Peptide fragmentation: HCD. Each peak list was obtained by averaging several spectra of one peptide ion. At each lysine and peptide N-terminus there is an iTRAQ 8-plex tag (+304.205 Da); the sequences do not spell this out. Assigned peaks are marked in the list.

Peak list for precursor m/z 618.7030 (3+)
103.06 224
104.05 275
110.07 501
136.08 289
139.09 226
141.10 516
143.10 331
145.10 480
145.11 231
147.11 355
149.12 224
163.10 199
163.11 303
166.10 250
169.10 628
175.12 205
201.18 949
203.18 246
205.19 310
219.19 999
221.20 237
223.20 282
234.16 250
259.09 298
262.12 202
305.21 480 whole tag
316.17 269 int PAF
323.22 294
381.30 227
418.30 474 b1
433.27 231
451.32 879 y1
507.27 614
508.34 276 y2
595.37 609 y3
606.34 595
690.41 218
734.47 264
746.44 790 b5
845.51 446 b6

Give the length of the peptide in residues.
Residue count: 13.

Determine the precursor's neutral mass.
1853.087 Da, found by subtracting 1.00728 from the m/z and multiplying the difference by 3.

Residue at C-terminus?
Lysine (K).

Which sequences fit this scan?
IAAAN(+0.98)VPAFVSGK
ID confidence: 0.99
Other contenders: none

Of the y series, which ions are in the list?
y1, y2 and y3.

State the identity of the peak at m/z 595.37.
m/z 595.37 represents y3, namely the last 3 residues (SGK), charge 1+.

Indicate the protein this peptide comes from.
DNA-binding protein HU-alpha (hupA, P0ACF0), residues 71 to 83.

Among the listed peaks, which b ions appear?
b1, b5 and b6.